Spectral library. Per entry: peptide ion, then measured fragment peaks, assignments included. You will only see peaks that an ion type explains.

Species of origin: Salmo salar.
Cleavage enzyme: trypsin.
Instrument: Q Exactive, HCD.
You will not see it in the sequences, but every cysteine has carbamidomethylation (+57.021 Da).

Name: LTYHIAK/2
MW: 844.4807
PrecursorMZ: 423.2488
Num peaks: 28
110.072 73 imm(H)
129.103 59 y1-H2O
130.087 59 y1-NH3
136.076 100 imm(Y)
147.113 83 y1
187.144 82 a2
197.129 8 b2-H2O
200.140 7 y2-H2O
215.140 27 b2
218.150 50 y2
223.156 28 int. HI-CO
251.150 41 int. HI
273.136 8 int. YH-CO
301.130 90 int. YH
316.182 17 y5++
322.187 11 int. HIA
331.234 37 y3
357.703 10 y6-H2O++
366.707 10 y6++
384.166 10 int. TYH-H2O
402.178 85 int. TYH
414.213 56 int. YHI
468.292 53 y4
485.250 9 int. YHIA
487.266 15 a4
515.258 29 b4
631.355 50 y5
732.403 52 y6
Estimated confidence: secure

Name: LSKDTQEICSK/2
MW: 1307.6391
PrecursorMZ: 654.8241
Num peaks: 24
101.071 8 imm(Q)
129.102 100 y1-H2O
130.086 8 y1-NH3
133.043 9 imm(C(cam))
147.113 20 y1
173.128 10 a2
201.123 7 b2
216.134 29 y2-H2O
234.145 17 y2
331.158 6 int. SKD
394.176 27 y3
403.167 7 int. EIC
426.232 4 b4-H2O
444.243 10 b4
474.181 5 int. DTQE
507.260 13 y4
554.769 25 y9++
589.280 5 y10-H2O++
598.281 16 y10++
636.298 12 y5
646.320 13 prec-NH3++
764.353 6 y6
865.411 18 y7
980.433 22 y8
Estimated confidence: secure

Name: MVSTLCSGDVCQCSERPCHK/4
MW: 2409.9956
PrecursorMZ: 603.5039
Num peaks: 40
104.053 31 imm(M)
110.071 20 imm(H)
129.102 11 y1-H2O
130.086 7 y1-NH3
133.043 99 imm(C(cam))
145.060 12 int. SG
147.112 13 y1
171.076 10 int. ST-H2O
187.108 15 int. VS
189.086 14 int. ST
203.121 100 a2
231.116 38 b2
248.069 9 int. CS
260.085 29 int. SGD
266.161 7 y2-H2O
274.121 7 int. LC
289.094 16 int. CQ
300.136 6 b3-H2O
401.185 27 y9+++
419.194 11 b4
420.117 11 int. CSGD
454.519 7 y10+++
504.287 6 a5
514.269 12 b5-H2O
532.276 9 b5
537.230 9 y8++
541.254 12 y4
592.749 16 y9-NH3++
601.271 11 y9++
672.271 12 y10-H2O++
672.768 15 y10-NH3++
681.277 62 y10++
697.348 12 y5
730.810 23 y11++
788.317 11 y12++
816.837 24 y13++
860.356 35 y14++
913.414 9 y7
940.362 10 y15++
1073.460 7 y8
Estimated confidence: secure

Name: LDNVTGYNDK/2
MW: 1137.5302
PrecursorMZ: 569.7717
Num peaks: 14
129.102 100 y1-H2O
130.086 18 y1-NH3
136.076 16 imm(Y)
147.113 45 y1
201.123 48 a2
202.124 6 a2 isotope
211.109 6 b2-H2O
229.118 44 b2
262.139 10 y2
343.162 19 b3
376.182 12 y3
539.247 8 y4
596.266 15 y5
697.313 32 y6
Estimated confidence: secure